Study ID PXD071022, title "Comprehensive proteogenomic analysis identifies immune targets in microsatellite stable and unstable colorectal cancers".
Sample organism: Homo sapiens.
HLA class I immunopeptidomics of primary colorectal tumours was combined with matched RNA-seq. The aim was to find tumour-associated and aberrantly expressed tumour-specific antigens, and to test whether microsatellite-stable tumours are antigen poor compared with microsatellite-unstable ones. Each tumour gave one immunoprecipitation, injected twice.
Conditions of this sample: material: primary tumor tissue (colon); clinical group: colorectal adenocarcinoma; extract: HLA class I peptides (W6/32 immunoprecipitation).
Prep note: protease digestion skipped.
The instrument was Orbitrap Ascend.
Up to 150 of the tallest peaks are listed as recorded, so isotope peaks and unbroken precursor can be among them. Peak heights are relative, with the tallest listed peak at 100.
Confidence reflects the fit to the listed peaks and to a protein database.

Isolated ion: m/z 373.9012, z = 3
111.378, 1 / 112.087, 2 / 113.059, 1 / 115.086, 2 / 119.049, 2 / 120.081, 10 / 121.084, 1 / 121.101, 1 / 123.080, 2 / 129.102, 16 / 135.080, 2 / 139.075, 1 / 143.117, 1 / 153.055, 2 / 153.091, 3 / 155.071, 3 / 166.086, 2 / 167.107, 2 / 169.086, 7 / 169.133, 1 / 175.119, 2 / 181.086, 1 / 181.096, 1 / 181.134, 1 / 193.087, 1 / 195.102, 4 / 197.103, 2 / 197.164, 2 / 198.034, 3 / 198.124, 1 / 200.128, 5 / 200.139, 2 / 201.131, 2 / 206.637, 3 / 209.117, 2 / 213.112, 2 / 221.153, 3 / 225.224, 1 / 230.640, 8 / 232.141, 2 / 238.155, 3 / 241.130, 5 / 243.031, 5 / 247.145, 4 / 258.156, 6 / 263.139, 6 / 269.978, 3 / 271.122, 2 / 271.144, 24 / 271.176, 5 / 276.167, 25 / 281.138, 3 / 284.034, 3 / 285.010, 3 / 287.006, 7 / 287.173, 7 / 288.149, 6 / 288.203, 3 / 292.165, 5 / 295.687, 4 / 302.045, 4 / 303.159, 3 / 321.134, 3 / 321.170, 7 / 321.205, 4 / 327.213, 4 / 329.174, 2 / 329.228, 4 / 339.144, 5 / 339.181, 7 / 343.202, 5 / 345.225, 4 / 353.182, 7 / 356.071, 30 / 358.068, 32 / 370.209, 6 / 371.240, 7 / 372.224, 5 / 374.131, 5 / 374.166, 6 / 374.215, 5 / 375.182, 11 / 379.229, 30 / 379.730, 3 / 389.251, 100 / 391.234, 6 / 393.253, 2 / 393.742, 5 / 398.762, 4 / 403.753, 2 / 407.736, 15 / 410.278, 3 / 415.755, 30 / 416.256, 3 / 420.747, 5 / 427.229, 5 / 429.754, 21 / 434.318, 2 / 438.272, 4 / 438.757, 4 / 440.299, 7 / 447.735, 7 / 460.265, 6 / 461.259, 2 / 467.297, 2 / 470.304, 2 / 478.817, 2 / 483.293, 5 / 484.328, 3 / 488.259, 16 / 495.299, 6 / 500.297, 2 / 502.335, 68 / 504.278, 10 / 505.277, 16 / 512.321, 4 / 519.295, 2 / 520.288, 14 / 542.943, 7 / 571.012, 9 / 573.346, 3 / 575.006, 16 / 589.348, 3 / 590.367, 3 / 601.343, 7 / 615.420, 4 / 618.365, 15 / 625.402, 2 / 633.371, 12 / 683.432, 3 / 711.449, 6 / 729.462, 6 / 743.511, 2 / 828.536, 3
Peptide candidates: {"YKVNILTRL": "almost certain"}
Modifications: none; Backbone bonds with an ion: 7 of 8; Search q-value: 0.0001; Protein match: Propionyl-CoA carboxylase alpha chain, mitochondrial (PCCA, P05165); Residues: 634-642; Protein's organism: Homo sapiens; Order not fixed by the main ion series: R8-L9
Assigned peaks: 112.087 imm. R-NH3, 271.176 y2-NH3, 288.203 y2, 292.165 b2, 371.240 y3-H2O, 372.224 y3-NH3, 389.251 y3, 391.234 b3, 470.304 y8-NH3++, 478.817 y8++, 484.328 y4-H2O, 502.335 y4, 505.277 b4, 590.367 a5, 615.420 y5, 618.365 b5, 711.449 y6-H2O, 729.462 y6, 828.536 y7